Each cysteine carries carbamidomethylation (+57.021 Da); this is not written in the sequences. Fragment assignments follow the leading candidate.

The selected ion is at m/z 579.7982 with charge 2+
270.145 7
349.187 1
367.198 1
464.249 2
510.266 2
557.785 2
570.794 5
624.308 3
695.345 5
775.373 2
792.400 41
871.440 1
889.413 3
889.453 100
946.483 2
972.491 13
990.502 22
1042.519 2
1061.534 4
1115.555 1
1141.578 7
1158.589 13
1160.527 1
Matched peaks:
270.145: b3
349.187: b4-H2O
367.198: b4
464.249: b5
510.266: y4
570.794: p-H2O++
624.308: y5
695.345: y6
775.373: y7-NH3
792.400: y7
871.440: y8-H2O
889.453: y8
972.491: y9-H2O
990.502: y9
1061.534: y10
1158.589: p
Leading candidate: PATPPANTYAR
Posterior probability: 0.99
Could also be: -
Formula: C51H79N15O16; Calculated monoisotopic mass: 1157.5829 Da; Precursor mass error: -0.9 ppm; Cleavages seen: 7 of 10; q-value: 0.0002; From protein: Cell division protein DipM (dipM, A0A0H3C9Q9); Species: Caulobacter vibrioides; Residues whose order the peaks leave open: T8-R11

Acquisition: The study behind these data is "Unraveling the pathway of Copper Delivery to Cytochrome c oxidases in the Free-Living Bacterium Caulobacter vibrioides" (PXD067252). Sample from Caulobacter vibrioides NA1000. The sample: strain: NA1000; material: whole cells. The proteins had been digested by trypsin. Instrument of acquisition: timsTOF Pro.